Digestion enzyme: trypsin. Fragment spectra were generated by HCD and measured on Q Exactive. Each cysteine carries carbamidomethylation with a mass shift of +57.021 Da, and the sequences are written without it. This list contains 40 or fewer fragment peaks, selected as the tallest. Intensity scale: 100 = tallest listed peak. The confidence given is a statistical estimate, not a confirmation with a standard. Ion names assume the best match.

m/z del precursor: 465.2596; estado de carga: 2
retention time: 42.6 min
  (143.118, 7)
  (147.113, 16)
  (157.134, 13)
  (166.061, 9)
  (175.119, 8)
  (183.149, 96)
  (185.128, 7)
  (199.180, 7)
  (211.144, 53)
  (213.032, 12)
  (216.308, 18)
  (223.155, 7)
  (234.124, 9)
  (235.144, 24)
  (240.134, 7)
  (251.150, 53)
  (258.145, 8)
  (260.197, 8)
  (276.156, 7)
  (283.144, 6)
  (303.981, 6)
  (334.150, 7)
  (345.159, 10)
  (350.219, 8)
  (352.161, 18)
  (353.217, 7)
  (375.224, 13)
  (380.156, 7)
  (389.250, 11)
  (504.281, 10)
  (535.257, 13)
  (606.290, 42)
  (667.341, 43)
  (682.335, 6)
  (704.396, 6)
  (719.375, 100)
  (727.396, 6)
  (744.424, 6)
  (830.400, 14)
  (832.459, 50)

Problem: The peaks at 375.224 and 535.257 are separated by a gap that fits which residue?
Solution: The residue mass of cysteine (C) with carbamidomethylation is 160.031, which matches the gap of 160.033.

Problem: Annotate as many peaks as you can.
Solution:
| m/z | ion |
|---|---|
| 147.113 | y1 +K |
| 276.156 | y2 +E |
| 375.224 | y3 +V |
| 535.257 | y4 +C |
| 606.290 | y5 +A |
| 719.375 | y6 +I |
| 832.459 | y7 +L |
| 211.144 | b2 +PL |
| 258.145 | y2-H2O |
| 183.149 | a2 |
| 157.134 | internal IA-CO |
| 185.128 | internal IA |
| 345.159 | internal IAC |

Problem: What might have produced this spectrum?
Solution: PLIACVEK
Conf.: 99%

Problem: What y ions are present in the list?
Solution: y1, y2, y3, y4, y5, y6 and y7.

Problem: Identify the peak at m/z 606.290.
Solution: Ion y5 is the peak at m/z 606.290: the last 5 residues (ACVEK), charge 1+.

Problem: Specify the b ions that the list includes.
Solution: b2.

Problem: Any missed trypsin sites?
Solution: Missed sites: 0.